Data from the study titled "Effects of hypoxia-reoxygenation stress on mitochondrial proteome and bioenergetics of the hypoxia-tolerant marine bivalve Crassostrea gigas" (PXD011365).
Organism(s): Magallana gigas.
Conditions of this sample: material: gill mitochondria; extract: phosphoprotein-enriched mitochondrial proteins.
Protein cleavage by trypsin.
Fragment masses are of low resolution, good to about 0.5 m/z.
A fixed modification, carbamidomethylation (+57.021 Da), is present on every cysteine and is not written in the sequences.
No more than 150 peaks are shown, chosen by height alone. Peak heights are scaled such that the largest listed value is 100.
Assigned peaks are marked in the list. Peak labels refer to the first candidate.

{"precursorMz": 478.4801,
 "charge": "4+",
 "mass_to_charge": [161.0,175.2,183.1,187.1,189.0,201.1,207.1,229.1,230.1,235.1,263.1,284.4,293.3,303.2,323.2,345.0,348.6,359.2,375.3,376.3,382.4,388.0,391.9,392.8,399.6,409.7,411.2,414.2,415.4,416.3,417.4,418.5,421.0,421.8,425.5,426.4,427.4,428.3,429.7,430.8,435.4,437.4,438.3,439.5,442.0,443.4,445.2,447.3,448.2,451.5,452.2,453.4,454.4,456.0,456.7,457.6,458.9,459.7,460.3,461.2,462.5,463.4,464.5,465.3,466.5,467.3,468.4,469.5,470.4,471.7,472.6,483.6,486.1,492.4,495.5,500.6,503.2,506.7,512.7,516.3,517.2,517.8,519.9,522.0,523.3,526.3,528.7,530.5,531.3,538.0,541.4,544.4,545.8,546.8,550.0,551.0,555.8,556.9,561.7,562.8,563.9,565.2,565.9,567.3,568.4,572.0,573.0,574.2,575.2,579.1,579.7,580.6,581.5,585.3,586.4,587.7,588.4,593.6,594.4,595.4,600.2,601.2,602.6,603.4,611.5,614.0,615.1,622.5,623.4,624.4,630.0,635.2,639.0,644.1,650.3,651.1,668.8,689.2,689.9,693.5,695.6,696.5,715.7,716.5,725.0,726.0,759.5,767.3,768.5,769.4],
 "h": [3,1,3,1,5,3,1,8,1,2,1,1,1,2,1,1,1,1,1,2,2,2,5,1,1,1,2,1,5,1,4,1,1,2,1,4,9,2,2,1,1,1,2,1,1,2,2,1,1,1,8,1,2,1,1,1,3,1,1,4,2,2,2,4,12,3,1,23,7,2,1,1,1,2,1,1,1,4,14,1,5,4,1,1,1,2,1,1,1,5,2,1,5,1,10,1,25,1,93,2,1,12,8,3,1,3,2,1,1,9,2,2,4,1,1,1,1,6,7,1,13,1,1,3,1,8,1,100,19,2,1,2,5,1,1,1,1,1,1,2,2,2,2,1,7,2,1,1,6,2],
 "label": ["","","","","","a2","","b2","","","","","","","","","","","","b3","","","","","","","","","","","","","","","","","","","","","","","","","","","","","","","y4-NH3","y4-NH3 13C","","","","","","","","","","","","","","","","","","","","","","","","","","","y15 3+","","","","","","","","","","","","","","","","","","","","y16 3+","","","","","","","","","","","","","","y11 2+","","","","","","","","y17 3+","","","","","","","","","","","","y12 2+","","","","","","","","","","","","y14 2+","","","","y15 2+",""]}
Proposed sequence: LDFSGDDQTVHVAGGQHK (confidence 99%)
Formula: C81H123N25O29; Theoretical neutral mass: 1909.8919 Da; Precursor mass error: -0.3 ppm; Intensity explained: 26%; Neutral mass: 1909.891 Da